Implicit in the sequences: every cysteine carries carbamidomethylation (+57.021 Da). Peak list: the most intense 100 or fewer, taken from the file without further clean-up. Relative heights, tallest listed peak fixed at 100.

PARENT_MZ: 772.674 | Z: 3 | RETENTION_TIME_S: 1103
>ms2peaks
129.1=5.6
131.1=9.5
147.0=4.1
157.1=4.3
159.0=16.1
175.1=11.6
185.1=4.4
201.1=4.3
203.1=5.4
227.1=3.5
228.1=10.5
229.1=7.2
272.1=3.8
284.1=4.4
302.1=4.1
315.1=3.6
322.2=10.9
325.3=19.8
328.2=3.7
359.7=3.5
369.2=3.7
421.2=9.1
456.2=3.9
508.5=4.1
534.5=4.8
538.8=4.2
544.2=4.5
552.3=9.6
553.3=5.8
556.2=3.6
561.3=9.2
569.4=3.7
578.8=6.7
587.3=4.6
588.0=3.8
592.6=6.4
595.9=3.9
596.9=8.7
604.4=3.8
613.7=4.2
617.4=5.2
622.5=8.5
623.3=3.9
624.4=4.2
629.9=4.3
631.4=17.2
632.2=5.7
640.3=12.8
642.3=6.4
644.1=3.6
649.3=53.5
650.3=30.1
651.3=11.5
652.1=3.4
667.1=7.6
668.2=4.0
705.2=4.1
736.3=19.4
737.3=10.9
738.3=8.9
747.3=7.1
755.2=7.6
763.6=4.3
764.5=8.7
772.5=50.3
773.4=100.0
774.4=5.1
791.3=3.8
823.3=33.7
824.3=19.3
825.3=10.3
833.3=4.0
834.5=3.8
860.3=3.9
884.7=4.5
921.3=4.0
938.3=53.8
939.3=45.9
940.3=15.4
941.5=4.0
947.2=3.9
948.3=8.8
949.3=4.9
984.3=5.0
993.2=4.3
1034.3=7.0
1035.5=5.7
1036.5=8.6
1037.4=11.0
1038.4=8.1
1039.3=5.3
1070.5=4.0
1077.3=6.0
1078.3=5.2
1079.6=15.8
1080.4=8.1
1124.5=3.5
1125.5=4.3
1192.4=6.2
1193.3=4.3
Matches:
#1 ASSSTDRQDEDSVDSSPMVFR [confident]
Chemical formula: C92H146N28O40S
Theoretical neutral mass: 2314.9972 Da
Share of listed intensity explained: 46%
Bond coverage: 15 of 20
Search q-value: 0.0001
Protein: Ensconsin, isoform K (ens, M9PE93)
Protein positions: 194-214
Order taken from the database: A1-S2, S3-D6, D9-E10
What each peak is: 175.1 = y1 | 322.2 = y2 | 421.2 = y3 | 552.3 = y4 | 649.3 = y5 | 325.3 = y5^2 | 736.3 = y6 | 823.3 = y7 | 938.3 = y8 | 1037.4 = y9 | 1124.5 = y10 | 884.7 = y15^2 | 1079.6 = y19^2 | 159.0 = b2 | 705.2 = b7 | 833.3 = b8 | 1077.3 = b10 | 1192.4 = b11 | 596.9 = b11^2 | 640.3 = b12^2 | 747.3 = b14^2 | 157.1 = y1-18 | 921.3 = y8-17 | 228.1 = b3-18 | 315.1 = b4-18 | 131.1 = a2 | 631.4 = b12-18^2 or y5-18 | 948.3 = b9 or b18^2 | 650.3 = y5 M+1 | 737.3 = y6 M+1 | 824.3 = y7 M+1 | 1038.4 = y9 M+1 | 1078.3 = b10 M+1 | 1193.3 = b11 M+1

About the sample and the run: The study covers Drosophila melanogaster and Homo sapiens. Conditions of this sample: strain: S2. Protein cleavage by trypsin. Instrument of acquisition: Orbitrap Fusion. Fragment m/z values are accurate only to about 0.5.